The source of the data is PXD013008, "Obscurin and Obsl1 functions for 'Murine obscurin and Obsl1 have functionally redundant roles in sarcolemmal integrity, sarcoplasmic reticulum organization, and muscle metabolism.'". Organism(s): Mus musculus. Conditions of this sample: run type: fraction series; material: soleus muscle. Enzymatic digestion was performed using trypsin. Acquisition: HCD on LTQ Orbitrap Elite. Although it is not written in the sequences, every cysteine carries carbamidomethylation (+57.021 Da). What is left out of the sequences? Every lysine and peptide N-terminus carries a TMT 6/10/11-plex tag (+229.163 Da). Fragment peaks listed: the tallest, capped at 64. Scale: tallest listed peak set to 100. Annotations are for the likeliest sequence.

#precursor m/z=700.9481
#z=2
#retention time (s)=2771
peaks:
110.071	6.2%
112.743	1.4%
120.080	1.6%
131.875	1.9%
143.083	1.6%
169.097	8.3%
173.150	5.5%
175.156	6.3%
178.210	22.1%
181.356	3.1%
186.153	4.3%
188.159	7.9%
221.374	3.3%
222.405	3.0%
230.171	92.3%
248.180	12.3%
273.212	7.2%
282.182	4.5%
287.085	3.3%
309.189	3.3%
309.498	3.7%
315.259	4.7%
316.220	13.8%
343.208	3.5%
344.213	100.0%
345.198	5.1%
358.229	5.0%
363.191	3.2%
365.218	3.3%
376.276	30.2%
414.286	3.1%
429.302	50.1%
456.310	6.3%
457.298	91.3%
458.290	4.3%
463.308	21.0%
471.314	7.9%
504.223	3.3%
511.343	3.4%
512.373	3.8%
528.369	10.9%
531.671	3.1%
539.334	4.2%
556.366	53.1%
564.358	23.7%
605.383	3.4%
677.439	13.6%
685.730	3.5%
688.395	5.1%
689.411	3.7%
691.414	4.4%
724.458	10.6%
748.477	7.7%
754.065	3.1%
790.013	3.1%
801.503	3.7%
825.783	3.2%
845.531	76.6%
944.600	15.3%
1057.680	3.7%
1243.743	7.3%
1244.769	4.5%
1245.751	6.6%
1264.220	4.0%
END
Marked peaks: [(376.276, "y1 +K"), (463.308, "y2 +S"), (564.358, "y3 +T"), (677.439, "y4 +L"), (748.477, "y5 +A"), (845.531, "y6 +P"), (944.600, "y7 +V"), (1057.680, "y8 +I"), (344.213, "b1 +N"), (457.298, "b2 +I"), (556.366, "b3 +V"), (724.458, "b5 +PA"), (316.220, "a1"), (429.302, "a2"), (528.369, "a3"), (169.097, "PA internal"), (282.182, "PAL internal"), (230.171, "cleaved tag")]
Proposed peptides:
1) NIVPALTSK [0.99]
Mods: only the fixed ones | Elemental formula: C58[13C]8H115N13[15N]2O17 | Error: +0.9 ppm | Matched intensity: 74% | Source protein: ATP-dependent (S)-NAD(P)H-hydrate dehydratase (Naxd, Q9CZ42) | Position in protein: 55-63 | Organism: Mus musculus | Residues the ladder does not order: none